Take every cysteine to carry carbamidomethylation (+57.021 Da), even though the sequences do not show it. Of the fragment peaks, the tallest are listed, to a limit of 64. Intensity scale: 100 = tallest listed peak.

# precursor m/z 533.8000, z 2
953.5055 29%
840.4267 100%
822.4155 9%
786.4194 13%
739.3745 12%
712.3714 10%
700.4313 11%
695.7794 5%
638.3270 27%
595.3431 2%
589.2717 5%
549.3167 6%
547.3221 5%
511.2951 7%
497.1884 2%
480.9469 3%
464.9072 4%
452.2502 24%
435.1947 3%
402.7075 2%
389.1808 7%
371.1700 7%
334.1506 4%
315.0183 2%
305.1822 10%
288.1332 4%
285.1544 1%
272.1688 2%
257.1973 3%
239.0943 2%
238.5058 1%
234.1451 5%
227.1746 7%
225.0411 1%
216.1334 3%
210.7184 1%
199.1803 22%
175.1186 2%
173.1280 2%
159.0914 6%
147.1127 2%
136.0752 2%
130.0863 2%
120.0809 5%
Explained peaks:
y1	147.1127
y2	234.1451
y3	305.1822
y4	452.2502
y5	638.3270
y6	739.3745
y7	840.4267
y8	953.5055
b2	227.1746
y1-NH3	130.0863
y2-H2O	216.1334
y7-H2O	822.4155
a2	199.1803
internal TW	288.1332
internal TTW-H2O	371.1700
internal TTW	389.1808
Imm-F	120.0809
Imm-W	159.0914
What it could be:
1) ILTTWFASK | very high, 99%
Chemical formula: C52H79N11O13
Calculated monoisotopic mass: 1065.5859 Da
Intensity explained: 73%
Neutral mass: 1065.585 Da

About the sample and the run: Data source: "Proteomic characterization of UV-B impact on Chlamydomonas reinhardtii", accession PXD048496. organism=Chlamydomonas reinhardtii. Cells disrupted with glass beads; membrane-enriched pellet solubilized in SDS/Laemmli, stacked in NuPAGE gel, in-gel trypsin digestion; nanoLC-MS/MS on a C18 column with 120-min gradient, Q Exactive HF, label-free. Recorded for this sample: material: cells, membrane-enriched pellet; treatment: UV-B; time: 16 h; medium: High Salt Medium. Protein cleavage by trypsin. For these measurements the instrument was Q Exactive HF.